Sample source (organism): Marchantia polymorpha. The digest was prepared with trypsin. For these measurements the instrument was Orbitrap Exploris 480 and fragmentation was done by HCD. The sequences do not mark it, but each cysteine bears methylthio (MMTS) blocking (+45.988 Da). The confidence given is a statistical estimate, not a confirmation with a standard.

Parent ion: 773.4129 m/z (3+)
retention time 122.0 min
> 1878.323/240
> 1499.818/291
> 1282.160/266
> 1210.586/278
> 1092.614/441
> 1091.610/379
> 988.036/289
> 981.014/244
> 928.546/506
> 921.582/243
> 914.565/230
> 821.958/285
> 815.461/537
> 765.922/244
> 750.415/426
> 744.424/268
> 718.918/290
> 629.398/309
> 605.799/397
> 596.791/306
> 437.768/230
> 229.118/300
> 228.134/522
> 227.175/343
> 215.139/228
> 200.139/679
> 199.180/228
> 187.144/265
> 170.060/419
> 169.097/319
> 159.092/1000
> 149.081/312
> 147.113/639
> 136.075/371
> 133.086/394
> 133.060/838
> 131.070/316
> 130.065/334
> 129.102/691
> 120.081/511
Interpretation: WGTM[+15.9949]AILTSLHYLAN[+0.9840]AVGAALK
Probability: 85%
Could also be: none of these (15%)
Elemental formula: C106H168N26O30S
Error: +1.2 ppm
Share of listed intensity explained: 39%
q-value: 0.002
Taxon: Marchantia polymorpha
Neutral mass: 2317.217 Da
Residues the ladder does not order: W1-I6, L7-H11, A16-L21
Fragment annotation:
ion	m/z
y1-H2O	129.102
Imm-Y	136.075
y1	147.113
Imm-W	159.092
int. AVG	228.134
y7	629.398
y8	744.424
y9	815.461
y16 2+	821.958
y10	928.546
y11	1091.610
y11 13C	1092.614